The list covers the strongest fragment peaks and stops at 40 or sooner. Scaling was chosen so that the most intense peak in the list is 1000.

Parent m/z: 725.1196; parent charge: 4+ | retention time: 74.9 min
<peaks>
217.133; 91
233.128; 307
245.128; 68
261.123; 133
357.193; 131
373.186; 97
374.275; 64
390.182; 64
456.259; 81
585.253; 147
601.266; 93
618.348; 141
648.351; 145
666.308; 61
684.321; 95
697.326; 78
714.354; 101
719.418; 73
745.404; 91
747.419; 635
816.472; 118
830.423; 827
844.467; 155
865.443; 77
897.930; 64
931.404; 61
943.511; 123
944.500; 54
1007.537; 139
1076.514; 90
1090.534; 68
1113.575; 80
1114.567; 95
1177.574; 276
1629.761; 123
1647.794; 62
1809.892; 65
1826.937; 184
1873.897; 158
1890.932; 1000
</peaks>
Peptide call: YKGLWVPYPFQNNISM[Oxidation]LPDEDKVK [probable, 90%]
Formula: C135H201N31O38S
Precursor error: +0.8 ppm
Taxon: Sordaria macrospora
Annotated peaks:
| m/z | ion |
|---|---|
| 374.28 | y3 |
| 618.35 | y5 |
| 245.13 | y6^3+ |
| 830.42 | y7 |
| 943.51 | y8 |
| 1090.53 | y9 |
| 1177.57 | y10 |
| 1890.93 | y16 |
| 648.35 | b5 |
| 747.42 | b6 |
| 844.47 | b7 |
| 1007.54 | b8 |
| 1113.58 | y10-CH4SO |
| 1629.76 | y14-NH3 |
| 1826.94 | y16-CH4SO |
| 1873.90 | y16-NH3 |
| 719.42 | a6 |
| 816.47 | a7 |
| 233.13 | int(PY-CO) |
| 261.12 | int(PY) |
| 357.19 | int(GLW) |
| 373.19 | int(PFQ) |
| 456.26 | int(GLWV) |
| 585.25 | int(PDEDK) |
| 684.32 | int(PDEDKV) |
| 714.35 | int(PFQNNI) |

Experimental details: Material from Sordaria macrospora was analysed. Sample conditions: strain: R19027 (wild type); genotype: wild type; genome: PRJNA391581; material: mycelium; time: 7 days; medium: BMM liquid medium; method: trypsin digestion, pH 8. The sample was digested using trypsin.